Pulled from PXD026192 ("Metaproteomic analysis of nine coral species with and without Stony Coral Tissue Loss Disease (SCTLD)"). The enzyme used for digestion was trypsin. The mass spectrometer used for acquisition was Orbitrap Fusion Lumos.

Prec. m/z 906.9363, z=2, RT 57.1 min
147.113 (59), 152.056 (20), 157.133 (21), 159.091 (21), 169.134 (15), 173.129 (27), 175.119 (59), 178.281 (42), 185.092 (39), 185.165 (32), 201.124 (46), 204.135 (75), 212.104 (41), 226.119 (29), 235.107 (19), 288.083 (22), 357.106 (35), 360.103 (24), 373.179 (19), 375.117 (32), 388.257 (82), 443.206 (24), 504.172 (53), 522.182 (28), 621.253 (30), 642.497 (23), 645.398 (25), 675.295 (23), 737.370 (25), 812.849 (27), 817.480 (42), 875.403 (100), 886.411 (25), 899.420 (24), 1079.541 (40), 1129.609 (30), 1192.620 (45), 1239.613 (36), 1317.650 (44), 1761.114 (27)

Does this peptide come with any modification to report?
The answer is yes: deamidation on N1 and oxidation on M9.

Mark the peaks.
147.11: y1+ +K
204.14: y2+ +G
388.26: y4+ +AL
645.40: y7+ +SAV
817.48: y9+ +AT
1079.54: y11+ +DM(ox)
1192.62: y12+ +L
288.08: b3+ +N(deam)GD
375.12: b4+ +S
522.18: b5+ +F
621.25: b6+ +V
357.11: b4-H2O+
504.17: b5-H2O+

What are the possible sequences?
N(deam)GDSFVLDM(ox)ATSAVALGK (very strong)